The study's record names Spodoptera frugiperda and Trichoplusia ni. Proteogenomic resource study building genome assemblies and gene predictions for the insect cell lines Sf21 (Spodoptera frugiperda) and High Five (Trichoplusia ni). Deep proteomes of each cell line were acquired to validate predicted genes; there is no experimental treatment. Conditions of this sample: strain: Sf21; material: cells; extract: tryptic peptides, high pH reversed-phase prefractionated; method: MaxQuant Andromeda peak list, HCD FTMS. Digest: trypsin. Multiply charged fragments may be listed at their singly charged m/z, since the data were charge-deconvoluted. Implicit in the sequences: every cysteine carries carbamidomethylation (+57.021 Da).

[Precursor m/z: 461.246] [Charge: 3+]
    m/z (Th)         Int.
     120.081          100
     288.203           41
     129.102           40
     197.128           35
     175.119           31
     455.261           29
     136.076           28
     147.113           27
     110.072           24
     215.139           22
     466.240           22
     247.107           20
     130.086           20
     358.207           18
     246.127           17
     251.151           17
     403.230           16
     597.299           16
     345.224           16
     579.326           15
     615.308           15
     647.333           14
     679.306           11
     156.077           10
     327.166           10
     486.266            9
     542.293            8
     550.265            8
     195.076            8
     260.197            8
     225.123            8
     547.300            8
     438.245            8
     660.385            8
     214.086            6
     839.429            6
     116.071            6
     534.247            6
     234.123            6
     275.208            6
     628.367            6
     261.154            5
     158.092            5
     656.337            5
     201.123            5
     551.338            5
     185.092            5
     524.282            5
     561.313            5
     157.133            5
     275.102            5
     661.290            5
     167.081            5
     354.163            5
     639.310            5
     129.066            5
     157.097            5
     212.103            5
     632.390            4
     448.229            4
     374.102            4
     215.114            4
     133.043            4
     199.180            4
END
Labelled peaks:
ion	m/z
y1+ +K	147.113
y2+ +N	261.154
y3+ +P	358.207
y4+ +P	455.261
y5+ +S	542.293
y6+ +N	656.337
b2+ +LH	251.151
b5+ +SGA	466.240
b6+ +L	579.326
y1-H2O+	129.102
y1-NH3+	130.086
y5-H2O+	524.282
y6-NH3+	639.310
b5-H2O+	448.229
b6-H2O+	561.313
a5+	438.245
immonium H	110.072
immonium F	120.081
Call: LHSGALFNSPPNK
Match probability: 99%
Not ruled out: -
Theoretical neutral mass: 1380.7150 Da
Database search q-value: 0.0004
Neutral mass: 1380.716 Da
Order taken from the database: L1-H2, S3-A5